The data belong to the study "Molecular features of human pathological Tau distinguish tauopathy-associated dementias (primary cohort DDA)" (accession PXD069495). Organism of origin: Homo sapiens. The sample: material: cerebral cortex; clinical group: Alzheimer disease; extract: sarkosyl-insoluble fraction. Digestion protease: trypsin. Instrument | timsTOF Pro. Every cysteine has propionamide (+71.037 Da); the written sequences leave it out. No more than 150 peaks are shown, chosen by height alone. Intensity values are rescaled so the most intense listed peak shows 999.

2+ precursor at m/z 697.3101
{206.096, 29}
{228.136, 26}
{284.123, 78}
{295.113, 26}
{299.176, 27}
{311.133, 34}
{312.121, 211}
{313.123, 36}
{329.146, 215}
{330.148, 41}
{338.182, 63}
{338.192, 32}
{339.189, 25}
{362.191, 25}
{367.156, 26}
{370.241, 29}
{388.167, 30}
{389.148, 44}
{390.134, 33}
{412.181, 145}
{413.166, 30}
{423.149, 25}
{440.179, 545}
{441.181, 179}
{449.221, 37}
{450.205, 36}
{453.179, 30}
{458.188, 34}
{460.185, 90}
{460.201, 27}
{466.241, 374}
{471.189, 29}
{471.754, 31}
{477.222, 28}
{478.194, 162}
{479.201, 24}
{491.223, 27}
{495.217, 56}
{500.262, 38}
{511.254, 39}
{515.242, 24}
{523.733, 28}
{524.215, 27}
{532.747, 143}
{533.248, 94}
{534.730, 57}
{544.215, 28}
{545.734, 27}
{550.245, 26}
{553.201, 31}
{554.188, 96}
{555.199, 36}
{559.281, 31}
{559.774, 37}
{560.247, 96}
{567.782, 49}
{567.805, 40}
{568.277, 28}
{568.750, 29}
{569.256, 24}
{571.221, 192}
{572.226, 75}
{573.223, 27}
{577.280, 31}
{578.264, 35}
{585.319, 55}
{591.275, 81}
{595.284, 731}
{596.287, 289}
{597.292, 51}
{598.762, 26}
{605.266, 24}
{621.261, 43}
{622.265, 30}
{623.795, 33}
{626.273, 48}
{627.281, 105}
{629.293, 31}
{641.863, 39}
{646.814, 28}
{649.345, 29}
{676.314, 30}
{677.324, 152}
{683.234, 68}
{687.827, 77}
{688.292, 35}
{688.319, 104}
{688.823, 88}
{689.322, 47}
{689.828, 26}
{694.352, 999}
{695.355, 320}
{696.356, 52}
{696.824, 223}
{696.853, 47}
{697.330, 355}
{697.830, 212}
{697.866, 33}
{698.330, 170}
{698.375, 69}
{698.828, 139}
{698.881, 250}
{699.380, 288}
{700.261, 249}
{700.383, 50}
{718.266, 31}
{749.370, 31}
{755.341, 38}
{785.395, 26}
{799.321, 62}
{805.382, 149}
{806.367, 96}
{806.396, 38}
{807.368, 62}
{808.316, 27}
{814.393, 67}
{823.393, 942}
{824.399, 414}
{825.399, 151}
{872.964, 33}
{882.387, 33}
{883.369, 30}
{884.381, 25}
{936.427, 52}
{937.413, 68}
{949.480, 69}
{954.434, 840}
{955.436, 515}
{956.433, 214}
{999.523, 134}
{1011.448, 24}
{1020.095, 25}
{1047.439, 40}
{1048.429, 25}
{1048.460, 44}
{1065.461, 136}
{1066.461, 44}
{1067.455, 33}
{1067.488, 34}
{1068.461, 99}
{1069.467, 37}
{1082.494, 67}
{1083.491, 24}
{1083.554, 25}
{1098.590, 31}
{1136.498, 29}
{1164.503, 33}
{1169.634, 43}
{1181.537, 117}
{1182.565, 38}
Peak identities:
  338.182 y2
  466.241 y3
  595.284 y4
  694.352 y5
  823.393 y6
  954.434 y7
  1082.494 y8
  312.121 b3
  440.179 b4
  571.221 b5
  700.261 b6
  799.321 b7
  578.264 y4-NH3
  677.324 y5-NH3
  805.382 y6-H2O
  806.367 y6-NH3
  936.427 y7-H2O
  937.413 y7-NH3
  1065.461 y8-NH3
  532.747 y8-H2O 2+
  1136.498 y9-NH3
  568.750 y9-NH3 2+
  423.149 b4-NH3
  554.188 b5-NH3
  683.234 b6-NH3
  284.123 a3
  412.181 a4
  311.133 internal EAQ-H2O
  329.146 internal EAQ
  389.148 internal QME
  460.185 internal EAQM
  313.123 b3 isotope
  330.148 internal EAQ isotope
  339.189 y2 isotope
  441.181 b4 isotope
  533.248 y8-H2O 2+ isotope
  569.256 y9-NH3 2+ isotope
  572.226 b5 isotope
  596.287 y4 isotope
  597.292 y4 2nd isotope
  695.355 y5 isotope
  696.356 y5 2nd isotope
  807.368 y6-NH3 isotope
  824.399 y6 isotope
  825.399 y6 2nd isotope
  955.436 y7 isotope
  956.433 y7 2nd isotope
  1066.461 y8-NH3 isotope
  1083.491 y8 isotope
Interpretation: [-18.0106]-EEAQMEVEQYR
ID confidence: 0.75
Alternative assignments: something unlisted (prob. 0.25)